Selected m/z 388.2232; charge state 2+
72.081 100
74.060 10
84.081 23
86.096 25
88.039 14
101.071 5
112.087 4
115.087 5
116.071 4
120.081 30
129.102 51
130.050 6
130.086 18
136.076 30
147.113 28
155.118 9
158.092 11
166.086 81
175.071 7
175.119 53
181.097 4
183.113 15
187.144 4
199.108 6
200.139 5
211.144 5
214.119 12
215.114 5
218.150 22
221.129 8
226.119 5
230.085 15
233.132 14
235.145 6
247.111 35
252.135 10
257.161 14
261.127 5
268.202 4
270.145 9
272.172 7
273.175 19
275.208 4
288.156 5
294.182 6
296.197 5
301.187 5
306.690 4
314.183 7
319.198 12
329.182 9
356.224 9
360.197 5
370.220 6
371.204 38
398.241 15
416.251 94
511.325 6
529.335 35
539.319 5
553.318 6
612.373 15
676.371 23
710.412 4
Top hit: VM(ox)IPTAK, 99%
PTMs: oxidation on M2
Formula: C34H62N8O10S
Intensity explained: 54%
Residues the ladder does not order: none
Peak annotations: imm(V) 72.081, imm(T) 74.060, imm(K-NH3) 84.081, imm(L/I) 86.096, y(1)-H2O+ 129.102, y(1)-NH3+ 130.086, y(1)+ 147.113, b(2)-CH4SO+ 183.113, y(2)-H2O+ 200.139, y(2)+ 218.150, b(2)+ 247.111, internal PTA-H2O 252.135, internal PTA 270.145, b(3)-CH4SO+ 296.197, y(3)-H2O+ 301.187, y(3)+ 319.198, prec-CH4SO++ 356.224, b(3)+ 360.197, y(4)-H2O+ 398.241, y(4)+ 416.251, y(5)-H2O+ 511.325, y(5)+ 529.335, y(6)-CH4SO+ 612.373, y(6)+ 676.371

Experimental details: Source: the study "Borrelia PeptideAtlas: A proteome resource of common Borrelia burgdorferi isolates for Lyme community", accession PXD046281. This sample is of Borreliella burgdorferi origin. Experimental condition: run type: fraction series; strain: B31-5A4; extract: total proteome, high pH reversed-phase fractionation; fraction: fraction 4.